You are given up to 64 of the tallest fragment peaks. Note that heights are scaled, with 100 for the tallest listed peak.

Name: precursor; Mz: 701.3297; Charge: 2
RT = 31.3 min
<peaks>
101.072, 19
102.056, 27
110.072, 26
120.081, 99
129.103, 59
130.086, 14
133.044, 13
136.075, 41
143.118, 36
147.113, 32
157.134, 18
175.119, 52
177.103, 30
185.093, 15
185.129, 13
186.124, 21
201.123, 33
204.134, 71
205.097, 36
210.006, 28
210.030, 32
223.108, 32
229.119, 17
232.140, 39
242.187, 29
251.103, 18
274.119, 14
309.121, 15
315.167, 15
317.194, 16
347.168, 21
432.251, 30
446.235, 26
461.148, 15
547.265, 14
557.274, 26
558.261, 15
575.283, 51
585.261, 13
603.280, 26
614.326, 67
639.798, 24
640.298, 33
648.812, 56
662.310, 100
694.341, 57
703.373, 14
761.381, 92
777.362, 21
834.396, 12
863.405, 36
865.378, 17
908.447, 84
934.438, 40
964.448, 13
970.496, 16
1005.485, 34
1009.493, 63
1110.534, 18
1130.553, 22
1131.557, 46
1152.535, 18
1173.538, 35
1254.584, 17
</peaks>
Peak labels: [(102.06, "immonium E"), (120.08, "immonium F"), (175.12, "y1"), (177.10, "a2"), (205.10, "b2"), (274.12, "b3-H2O"), (317.19, "y3"), (446.24, "y4"), (547.27, "y10-NH3²⁺"), (557.27, "y5-H2O"), (558.26, "y5-NH3"), (575.28, "y5"), (662.31, "y6"), (761.38, "y7"), (908.45, "y8"), (1009.49, "y9"), (1110.53, "y10"), (1254.58, "y12")]
Likeliest peptide: FGSTTFVSEEAAR 0.90
Modifications: none; Formula: C61H92N16O22; Theoretical neutral mass: 1400.6572 Da; Matched intensity: 37%; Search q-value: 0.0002; Species: Toxoplasma gondii

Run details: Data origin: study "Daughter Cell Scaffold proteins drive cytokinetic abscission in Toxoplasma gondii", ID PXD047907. organism=Toxoplasma gondii GT1. Conditions of this sample: material: tachyzoites. Proteolysis was carried out with trypsin. Instrument of acquisition: Q Exactive.